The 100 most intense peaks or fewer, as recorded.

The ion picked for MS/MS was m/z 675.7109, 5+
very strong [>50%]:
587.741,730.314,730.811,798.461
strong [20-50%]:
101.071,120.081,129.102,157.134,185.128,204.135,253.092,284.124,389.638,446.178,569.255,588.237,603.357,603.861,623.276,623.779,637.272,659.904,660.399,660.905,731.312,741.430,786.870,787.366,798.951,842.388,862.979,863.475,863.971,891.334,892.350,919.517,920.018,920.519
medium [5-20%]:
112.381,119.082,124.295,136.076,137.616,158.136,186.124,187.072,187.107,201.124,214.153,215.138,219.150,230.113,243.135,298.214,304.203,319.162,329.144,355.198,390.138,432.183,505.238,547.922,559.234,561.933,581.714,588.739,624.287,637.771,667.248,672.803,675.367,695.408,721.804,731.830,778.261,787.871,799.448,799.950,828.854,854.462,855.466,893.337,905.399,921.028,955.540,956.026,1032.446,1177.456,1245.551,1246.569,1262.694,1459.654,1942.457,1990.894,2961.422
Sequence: DHNC[+57.0215]HNLPEGVADLTQIDVNVQDHFWDGK at M+1 [probable, 85%]
Modifications: carbamidomethylation on C4 | Monoisotopic mass: 3372.5218 Da | Cleavages seen: 15 of 28 | Protein's organism: Homo sapiens
Ions assigned:
mz,ion
101.071,imm Q
120.081,imm F
129.102,y1-18
186.124,y2-18
187.107,y2-17
204.135,y2
253.092,b2
284.124,int. PEG
319.162,y3
329.144,int. DVN
389.638,b6^2+
390.138,b6^2+ iso1
446.178,b7^2+
505.238,y4
559.234,b9^2+
569.255,int. PEGVAD
587.741,b10^2+
588.237,b10^2+ iso1
588.739,b10^2+ iso2
623.276,y10^2+
623.779,y10^2+ iso1
637.272,b11^2+
637.771,b11^2+ iso1
672.803,b12^2+
721.804,b13-17^2+
730.314,b13^2+
730.811,b13^2+ iso1
731.312,b13^2+ iso2
778.261,b6
786.870,y13^2+
787.366,y13^2+ iso1
787.871,y13^2+ iso2
828.854,b15-17^2+
842.388,y14-17^2+
891.334,b7
1032.446,y8
1245.551,y10
1459.654,y12

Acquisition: This one is from Homo sapiens. Conditions of this sample: material: cerebrospinal fluid; method: label-free nanoLC-MS/MS, Q Exactive DDA Top12. Fragmentation mode: HCD.